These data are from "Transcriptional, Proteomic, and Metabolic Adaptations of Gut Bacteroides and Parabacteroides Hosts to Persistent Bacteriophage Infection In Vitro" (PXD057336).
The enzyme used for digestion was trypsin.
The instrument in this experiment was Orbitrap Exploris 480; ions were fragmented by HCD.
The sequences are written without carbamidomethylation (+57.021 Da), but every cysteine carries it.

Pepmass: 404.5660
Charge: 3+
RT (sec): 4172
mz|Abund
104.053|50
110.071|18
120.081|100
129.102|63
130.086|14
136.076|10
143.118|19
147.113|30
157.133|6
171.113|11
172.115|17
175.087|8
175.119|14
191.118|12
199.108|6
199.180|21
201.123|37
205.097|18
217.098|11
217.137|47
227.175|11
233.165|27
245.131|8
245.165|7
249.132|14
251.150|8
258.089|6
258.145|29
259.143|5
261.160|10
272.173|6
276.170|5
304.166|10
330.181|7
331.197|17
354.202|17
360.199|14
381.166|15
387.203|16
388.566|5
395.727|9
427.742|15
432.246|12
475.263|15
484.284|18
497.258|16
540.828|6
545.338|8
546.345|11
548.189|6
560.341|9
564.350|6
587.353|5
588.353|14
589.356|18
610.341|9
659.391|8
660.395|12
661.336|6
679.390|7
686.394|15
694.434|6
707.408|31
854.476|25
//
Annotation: immonium M 104.053; immonium F 120.081; y1-H2O+ 129.102; y1-NH3+ 130.086; y1+ 147.113; a2+ 217.137; b2+ 245.131; y3+ 331.197; y7++ 427.742; y4+ 432.246; y8++ 484.284; y9++ 540.828; y5+ 560.341; y6+ 707.408; y7+ 854.476
Peptide call: MILFFKTPSK (0.99)
Theoretical neutral mass: 1210.6784 Da
Precursor error: -1.8 ppm
From protein: Phosphoribosylformylglycinamidine synthase (purL, A0A6N2TJN0)
Position in protein: 1-10